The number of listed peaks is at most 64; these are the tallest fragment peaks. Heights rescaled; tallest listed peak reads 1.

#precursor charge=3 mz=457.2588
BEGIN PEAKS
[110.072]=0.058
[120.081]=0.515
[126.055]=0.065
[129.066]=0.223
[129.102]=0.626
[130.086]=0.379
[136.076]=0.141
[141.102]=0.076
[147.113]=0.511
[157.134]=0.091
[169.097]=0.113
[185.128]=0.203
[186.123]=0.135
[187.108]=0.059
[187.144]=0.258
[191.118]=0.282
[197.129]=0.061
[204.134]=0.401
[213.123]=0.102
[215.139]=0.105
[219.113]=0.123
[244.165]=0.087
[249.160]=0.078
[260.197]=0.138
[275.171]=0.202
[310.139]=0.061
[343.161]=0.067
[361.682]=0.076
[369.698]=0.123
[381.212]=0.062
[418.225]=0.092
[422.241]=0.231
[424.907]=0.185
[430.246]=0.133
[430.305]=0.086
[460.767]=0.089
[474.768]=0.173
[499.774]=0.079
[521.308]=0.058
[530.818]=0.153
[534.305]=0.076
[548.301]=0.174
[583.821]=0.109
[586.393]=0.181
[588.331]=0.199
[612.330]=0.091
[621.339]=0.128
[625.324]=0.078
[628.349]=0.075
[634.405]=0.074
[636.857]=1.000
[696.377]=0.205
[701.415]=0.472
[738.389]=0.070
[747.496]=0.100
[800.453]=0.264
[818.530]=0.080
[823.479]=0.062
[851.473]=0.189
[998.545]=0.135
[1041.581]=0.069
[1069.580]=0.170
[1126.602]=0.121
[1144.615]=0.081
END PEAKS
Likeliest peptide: PPDQQRLIFAGK
Chance of being right: 99%
Molecular formula: C62H100N18O17
Theoretical neutral mass: 1368.7514 Da
Error: +2.3 ppm
Bond coverage: 9 of 11
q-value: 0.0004
Cleavage: one end was not made by the enzyme
Order not shown by the fragments: Q4-R6
Fragment assignments:
BEGIN PEAKS
[110.072]=0.058 (?)
[120.081]=0.515 (imm. F)
[126.055]=0.065 (?)
[129.066]=0.223 (AG internal)
[129.102]=0.626 (y1-18)
[130.086]=0.379 (y1-17)
[136.076]=0.141 (?)
[141.102]=0.076 (?)
[147.113]=0.511 (y1)
[157.134]=0.091 (?)
[169.097]=0.113 (?)
[185.128]=0.203 (?)
[186.123]=0.135 (y2-18)
[187.108]=0.059 (y2-17)
[187.144]=0.258 (?)
[191.118]=0.282 (FA-28 internal)
[197.129]=0.061 (?)
[204.134]=0.401 (y2)
[213.123]=0.102 (?)
[215.139]=0.105 (?)
[219.113]=0.123 (FA internal)
[244.165]=0.087 (?)
[249.160]=0.078 (?)
[260.197]=0.138 (?)
[275.171]=0.202 (y3)
[310.139]=0.061 (b3)
[343.161]=0.067 (?)
[361.682]=0.076 (b6(2+))
[369.698]=0.123 (?)
[381.212]=0.062 (?)
[418.225]=0.092 (b7(2+))
[422.241]=0.231 (y4)
[424.907]=0.185 (y11(3+))
[430.246]=0.133 (?)
[430.305]=0.086 (?)
[460.767]=0.089 (?)
[474.768]=0.173 (b8(2+))
[499.774]=0.079 (?)
[521.308]=0.058 (?)
[530.818]=0.153 (y9(2+))
[534.305]=0.076 (?)
[548.301]=0.174 (b9(2+))
[583.821]=0.109 (b10(2+))
[586.393]=0.181 (?)
[588.331]=0.199 (y10(2+))
[612.330]=0.091 (b11(2+))
[621.339]=0.128 (?)
[625.324]=0.078 (?)
[628.349]=0.075 (y11-17(2+))
[634.405]=0.074 (?)
[636.857]=1.000 (y11(2+))
[696.377]=0.205 (?)
[701.415]=0.472 (?)
[738.389]=0.070 (PDQQRL internal)
[747.496]=0.100 (?)
[800.453]=0.264 (?)
[818.530]=0.080 (?)
[823.479]=0.062 (?)
[851.473]=0.189 (?)
[998.545]=0.135 (?)
[1041.581]=0.069 (?)
[1069.580]=0.170 (?)
[1126.602]=0.121 (?)
[1144.615]=0.081 (?)
END PEAKS

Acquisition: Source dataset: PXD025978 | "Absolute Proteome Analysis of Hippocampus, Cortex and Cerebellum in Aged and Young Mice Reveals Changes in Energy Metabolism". Origin (species): Mus musculus. Sample details: strain: C57BL/10J; extract: SDS lysate, MED FASP LysC and trypsin digest. Digestion: trypsin. Mass spectrometer Q Exactive HF, fragmentation HCD.